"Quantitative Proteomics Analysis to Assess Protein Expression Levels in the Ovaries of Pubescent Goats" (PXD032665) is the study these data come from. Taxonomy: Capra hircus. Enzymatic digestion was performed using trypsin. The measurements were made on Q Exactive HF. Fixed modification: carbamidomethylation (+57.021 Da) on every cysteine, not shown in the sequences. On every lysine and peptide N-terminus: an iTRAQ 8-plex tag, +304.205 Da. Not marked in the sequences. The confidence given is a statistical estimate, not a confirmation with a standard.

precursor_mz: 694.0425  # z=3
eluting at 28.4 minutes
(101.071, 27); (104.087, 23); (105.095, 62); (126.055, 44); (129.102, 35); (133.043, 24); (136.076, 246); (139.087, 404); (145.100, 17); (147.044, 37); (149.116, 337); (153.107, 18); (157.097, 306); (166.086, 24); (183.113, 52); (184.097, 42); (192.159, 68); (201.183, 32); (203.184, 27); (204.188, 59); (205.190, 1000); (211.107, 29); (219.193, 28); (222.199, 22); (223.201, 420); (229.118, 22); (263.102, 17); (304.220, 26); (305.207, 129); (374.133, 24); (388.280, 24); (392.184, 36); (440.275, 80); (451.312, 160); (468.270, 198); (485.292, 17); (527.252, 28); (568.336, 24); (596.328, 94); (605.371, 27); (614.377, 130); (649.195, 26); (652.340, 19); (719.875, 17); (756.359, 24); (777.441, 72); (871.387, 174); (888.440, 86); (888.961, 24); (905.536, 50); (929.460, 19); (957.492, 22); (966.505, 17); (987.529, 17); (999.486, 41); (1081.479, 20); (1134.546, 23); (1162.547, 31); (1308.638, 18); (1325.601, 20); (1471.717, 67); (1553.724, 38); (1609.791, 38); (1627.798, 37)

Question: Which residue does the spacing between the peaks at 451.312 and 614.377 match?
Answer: The residue mass of tyrosine (Y) is 163.063, which matches the gap of 163.065.

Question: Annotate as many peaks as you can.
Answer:
ion	m/z
y1	451.312
y2	614.377
y3	777.441
y4 2+	605.371
b1	468.270
b2	596.328
b3	756.359
b4	871.387
b5 2+	652.340
a1	440.275
a2	568.336
immonium Q	101.071
immonium C(cam)	133.043
immonium Y	136.076

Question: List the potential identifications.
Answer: YQCDKYYK (99%)

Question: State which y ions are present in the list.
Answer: y1, y2, y3 and y4.

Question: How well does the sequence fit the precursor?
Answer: That is an error of -8.2 ppm, since the calculated m/z is 694.0482.